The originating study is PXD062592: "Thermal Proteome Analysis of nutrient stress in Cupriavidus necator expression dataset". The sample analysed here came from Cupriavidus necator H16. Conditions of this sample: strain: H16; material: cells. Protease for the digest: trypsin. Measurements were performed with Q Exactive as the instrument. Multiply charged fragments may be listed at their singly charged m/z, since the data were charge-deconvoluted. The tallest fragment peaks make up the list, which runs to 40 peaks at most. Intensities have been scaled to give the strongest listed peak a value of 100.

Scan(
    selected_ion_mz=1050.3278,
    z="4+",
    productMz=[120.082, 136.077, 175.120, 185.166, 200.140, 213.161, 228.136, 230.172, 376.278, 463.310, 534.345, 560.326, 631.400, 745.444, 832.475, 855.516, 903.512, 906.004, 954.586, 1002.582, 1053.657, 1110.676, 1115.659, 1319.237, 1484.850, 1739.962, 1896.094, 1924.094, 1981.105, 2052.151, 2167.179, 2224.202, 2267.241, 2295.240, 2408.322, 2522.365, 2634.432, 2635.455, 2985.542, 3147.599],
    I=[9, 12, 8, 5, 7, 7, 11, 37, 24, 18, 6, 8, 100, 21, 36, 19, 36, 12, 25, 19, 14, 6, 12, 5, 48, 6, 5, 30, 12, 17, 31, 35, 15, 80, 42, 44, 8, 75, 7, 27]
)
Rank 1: SDK[+229.1629]PVVVVGSMRPGTALGADGALNLYDAVLVASNPASK[+229.1629]
Estimated confidence: almost certain
Runners-up: none in contention
Elemental formula: C179[13C]8H311N47[15N]2O57S
Mass error: -1.2 ppm
Bond coverage: 26 of 37
Protein's organism: Cupriavidus necator
Precursor neutral mass: 4197.282 Da
Annotation: y(1) 376.28; y(2) 463.31; y(3) 534.35; y(4) 631.40; y(5) 745.44; y(6) 832.48; y(7) 903.51; y(8) 1002.58; y(9) 1115.66; b(3) 560.33; b(6) 855.52; b(7) 954.59; b(8) 1053.66; b(9) 1110.68; b(12) 1484.85; b(15) 1739.96; b(16) 2+ 906.00; b(17) 1924.09; b(18) 1981.11; b(19) 2052.15; b(20) 2167.18; b(21) 2224.20; b(22) 2295.24; b(23) 2408.32; b(24) 2522.37; b(25) 2635.46; a(17) 1896.09; a(22) 2267.24; int VL-CO 185.17; int LN-CO 200.14; int VL 213.16; int LN 228.14; imm Y 136.08; tag ion 230.17